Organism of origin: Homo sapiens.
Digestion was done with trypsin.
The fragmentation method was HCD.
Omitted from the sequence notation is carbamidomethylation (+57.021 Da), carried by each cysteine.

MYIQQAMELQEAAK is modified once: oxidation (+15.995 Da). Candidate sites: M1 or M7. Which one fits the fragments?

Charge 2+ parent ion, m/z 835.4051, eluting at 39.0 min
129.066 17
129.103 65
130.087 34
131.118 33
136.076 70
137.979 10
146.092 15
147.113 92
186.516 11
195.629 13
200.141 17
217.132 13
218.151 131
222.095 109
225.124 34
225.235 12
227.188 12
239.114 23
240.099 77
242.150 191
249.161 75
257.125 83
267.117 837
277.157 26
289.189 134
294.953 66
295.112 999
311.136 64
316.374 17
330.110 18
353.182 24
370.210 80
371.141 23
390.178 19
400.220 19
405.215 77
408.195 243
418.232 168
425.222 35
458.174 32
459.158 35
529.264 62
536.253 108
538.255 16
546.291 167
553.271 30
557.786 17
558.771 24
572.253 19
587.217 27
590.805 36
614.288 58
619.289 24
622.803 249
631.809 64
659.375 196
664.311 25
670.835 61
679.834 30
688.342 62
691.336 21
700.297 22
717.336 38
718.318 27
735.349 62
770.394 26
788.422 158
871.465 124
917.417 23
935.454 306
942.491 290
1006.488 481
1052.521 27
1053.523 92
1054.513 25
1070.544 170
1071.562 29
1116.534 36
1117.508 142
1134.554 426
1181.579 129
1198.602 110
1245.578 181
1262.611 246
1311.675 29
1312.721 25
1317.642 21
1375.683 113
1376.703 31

The ion evidence from b2 at 295.112, y9 at 1006.488 and y10 at 1134.554 matches a modified M7 and not a modification on M1. Site = M7; peptide = MYIQQAM(ox)ELQEAAK.

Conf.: high, 99%
Fragment matches: 295.11 -> b2 | 267.12 -> a2 | 1006.49 -> y9 | 1134.55 -> y10 | 935.45 -> y8 | 942.49 -> y9-CH4SO | 622.80 -> y11-H2O²⁺ | 1262.61 -> y11 | 408.20 -> b3 | 659.38 -> y6 | 242.15 -> int(IQ) | 1245.58 -> y11-NH3 | 418.23 -> y4 | 546.29 -> y5 | 788.42 -> y7 | 1117.51 -> y10-NH3 | 289.19 -> y3 | 218.15 -> y2 | 1375.68 -> y12 | 536.25 -> b4 | 147.11 -> y1 | 257.13 -> int(QQ) | 370.21 -> int(IQQ) | 405.22 -> int(YIQ) | 249.16 -> int(YI-CO) | 136.08 -> immonium Y | 129.10 -> y1-H2O | 631.81 -> y11²⁺ | 529.26 -> y5-NH3 | 735.35 -> b6 | 688.34 -> y12²⁺ | 717.34 -> b6-H2O | 1116.53 -> y10-H2O | 130.09 -> y1-NH3 | 679.83 -> y12-NH3²⁺ | 718.32 -> b6-NH3 | 277.16 -> int(YI) | 664.31 -> b5 | 558.77 -> y10-H2O²⁺ | 400.22 -> y4-H2O | 200.14 -> y2-H2O